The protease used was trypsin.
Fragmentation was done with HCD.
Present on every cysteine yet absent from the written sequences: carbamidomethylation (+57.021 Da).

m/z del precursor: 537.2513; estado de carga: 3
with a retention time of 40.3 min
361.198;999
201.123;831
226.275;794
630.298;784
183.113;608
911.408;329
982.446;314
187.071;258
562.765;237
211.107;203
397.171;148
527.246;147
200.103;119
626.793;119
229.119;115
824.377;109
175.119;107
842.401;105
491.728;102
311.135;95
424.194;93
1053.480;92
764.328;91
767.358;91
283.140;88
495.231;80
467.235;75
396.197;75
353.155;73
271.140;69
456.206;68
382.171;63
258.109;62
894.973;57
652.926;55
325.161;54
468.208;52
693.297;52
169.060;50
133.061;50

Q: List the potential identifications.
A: {"EVEGAAAASGHPGDWR": 0.99}

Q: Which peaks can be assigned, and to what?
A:
175.119: y_1
361.198: y_2
630.298: y_5
767.358: y_6
824.377: y_7
911.408: y_8
456.206: y_8++
982.446: y_9
491.728: y_9++
1053.480: y_10
527.246: y_10++
562.765: y_11++
626.793: y_13++
229.119: b_2
211.107: b_2-H2O
397.171: b_4-H2O
468.208: b_5-H2O
201.123: a_2
169.060: internal-EG-H2O
187.071: internal-EG
200.103: internal-GAA
258.109: internal-EGA
271.140: internal-GAAA
353.155: internal-ASGH